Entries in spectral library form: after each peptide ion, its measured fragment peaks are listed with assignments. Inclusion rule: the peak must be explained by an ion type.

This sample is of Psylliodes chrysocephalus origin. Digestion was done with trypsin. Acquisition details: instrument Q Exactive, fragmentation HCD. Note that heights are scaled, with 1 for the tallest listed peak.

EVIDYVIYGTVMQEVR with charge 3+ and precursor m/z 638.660
136.076;0.80 = imm(Y)
175.119;0.24 = y1
185.165;0.16 = int. VI-CO
201.123;0.55 = a2
211.108;0.08 = b2-H2O
213.160;0.09 = int. VI
229.118;0.40 = b2
235.144;0.07 = int. YV-CO
251.103;0.11 = int. DY-CO
263.138;0.12 = int. YV
274.188;0.25 = y2
279.097;0.21 = int. DY
324.191;0.07 = b3-H2O
331.668;0.08 = y5++
342.203;0.08 = b3
378.166;0.31 = int. DYV
392.183;0.20 = int. IDY
439.218;0.24 = b4-H2O
457.229;0.13 = b4
491.251;0.24 = int. VIDY
531.289;0.40 = y4
532.765;0.11 = y9-H2O++
589.302;0.07 = y10-H2O++
602.281;0.16 = b5-H2O
620.290;0.24 = b5
662.329;1.00 = y5
701.349;0.14 = b6-H2O
719.361;0.30 = b6
761.397;0.32 = y6
862.440;0.20 = y7
901.451;0.19 = y8-H2O
919.466;0.64 = y8
1064.520;0.31 = y9-H2O
1082.529;0.44 = y9
1177.601;0.13 = y10-H2O
Confidence: almost certain, 99%

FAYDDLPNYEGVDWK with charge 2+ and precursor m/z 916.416
129.102;0.09 = y1-H2O
130.086;0.05 = y1-NH3
136.076;0.43 = imm(Y)
147.113;0.11 = y1
159.091;0.08 = imm(W)
191.118;0.22 = a2
201.123;0.06 = int. DL-CO
207.113;0.04 = int. AY-CO
212.104;0.05 = int. PN
219.113;0.25 = b2
229.118;0.04 = int. DL
235.108;0.05 = int. AY
279.095;0.06 = int. YD
333.191;0.16 = y2
344.145;0.06 = int. DDL
350.132;0.05 = int. AYD
375.166;0.05 = int. PNY
382.174;0.05 = b3
394.125;0.32 = int. YDD
448.220;0.14 = y3
465.160;0.08 = int. AYDD
497.202;0.09 = b4
554.259;0.04 = y9++
594.222;0.05 = b5-H2O
604.309;0.19 = y5
612.228;0.11 = b5
660.294;0.06 = int. PNYEGV
725.307;0.04 = b6
733.348;0.09 = y6
896.416;0.08 = y7
1010.459;0.06 = y8
1089.495;0.05 = y9-H2O
1090.490;0.05 = y9-NH3
1107.510;1.00 = y9
1220.592;0.09 = y10
1335.623;0.10 = y11
1450.658;0.09 = y12
Confidence: almost certain, 99%

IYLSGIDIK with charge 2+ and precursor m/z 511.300
84.081;0.05 = imm(K-NH3)
86.097;0.88 = imm(L/I)
129.102;0.10 = y1-H2O
130.086;0.04 = y1-NH3
136.076;0.57 = imm(Y)
147.113;0.13 = y1
173.129;0.02 = int. LS-CO
201.124;0.06 = int. LS
229.118;0.04 = int. ID
240.132;0.01 = int. LSG-H2O
242.186;0.01 = y2-H2O
249.160;1.00 = a2
258.146;0.02 = int. LSG
260.197;0.23 = y2
277.154;0.42 = b2
286.140;0.04 = int. GID
371.228;0.03 = int. LSGI
373.172;0.15 = int. SGID
375.224;0.10 = y3
488.304;0.01 = y4
545.328;0.08 = y5
632.361;0.32 = y6
727.433;0.03 = y7-H2O
745.445;0.53 = y7
908.511;0.15 = y8
Confidence: almost certain, 99%

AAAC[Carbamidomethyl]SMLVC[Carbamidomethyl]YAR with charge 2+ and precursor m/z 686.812
104.053;0.15 = imm(M)
115.087;0.26 = a2
133.043;0.35 = imm(C(cam))
136.076;0.11 = imm(Y)
143.082;0.58 = b2
175.119;0.24 = y1
214.119;0.26 = b3
246.156;0.10 = y2
303.111;0.10 = int. AAC[Carbamidomethyl]
379.110;0.09 = int. C[Carbamidomethyl]SM
569.249;0.61 = y4
668.317;0.65 = y5
781.403;0.62 = y6
912.445;0.48 = y7
999.475;1.00 = y8
1159.508;0.35 = y9
1230.548;0.17 = y10
Confidence: almost certain, 99%

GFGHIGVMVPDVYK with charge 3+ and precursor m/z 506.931
110.072;0.07 = imm(H)
120.081;1.00 = imm(F)
129.102;0.20 = y1-H2O
130.086;0.10 = y1-NH3
136.076;0.19 = imm(Y)
147.113;0.21 = y1
177.102;0.06 = a2
195.087;0.05 = int. GH
197.128;0.05 = int. VP
213.087;0.15 = int. PD
310.176;0.21 = y2
311.165;0.25 = y5++
312.155;0.20 = int. VPD
409.245;0.10 = y3
512.260;0.04 = b5
524.269;0.06 = y4
569.281;0.06 = b6
621.324;0.53 = y5
640.352;0.05 = a7
668.350;0.19 = b7
720.391;0.06 = y6
722.373;0.08 = y13-H2O++
799.391;0.24 = b8
Confidence: almost certain, 99%

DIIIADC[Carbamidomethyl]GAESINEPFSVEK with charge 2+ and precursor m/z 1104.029
199.181;0.05 = int. II-CO
201.124;0.20 = a2
227.176;0.08 = int. II
229.118;0.60 = b2
258.145;0.09 = y2-H2O
276.065;0.03 = int. DC[Carbamidomethyl]
276.156;0.11 = y2
300.155;0.10 = int. IAD
332.161;0.03 = int. PFS
342.202;1.00 = b3
375.224;0.08 = y3
404.121;0.04 = int. ADC[Carbamidomethyl]G
413.241;0.17 = int. IIAD
418.139;0.04 = int. C[Carbamidomethyl]GAE
455.287;0.31 = b4
460.184;0.05 = int. IADC[Carbamidomethyl]
462.255;0.15 = y4
526.324;0.11 = b5
641.347;0.04 = b6
688.365;0.03 = y6-H2O
706.378;0.74 = y6
817.406;0.05 = y7-H2O
835.419;0.12 = y7
858.402;0.03 = b8
929.436;0.07 = b9
949.463;0.29 = y8
1058.479;0.04 = b10
1062.545;0.13 = y9
1131.567;0.03 = y10-H2O
1132.547;0.03 = y10-NH3
1149.581;0.34 = y10
1278.621;0.22 = y11
1349.655;0.10 = y12
1406.680;0.25 = y13
1501.684;0.03 = b14
1549.678;0.03 = y14-NH3
1566.713;0.15 = y14
1664.719;0.03 = y15-NH3
1681.735;0.25 = y15
1734.758;0.03 = y16-H2O
1752.780;0.33 = y16
1865.872;0.08 = y17
Confidence: almost certain, 99%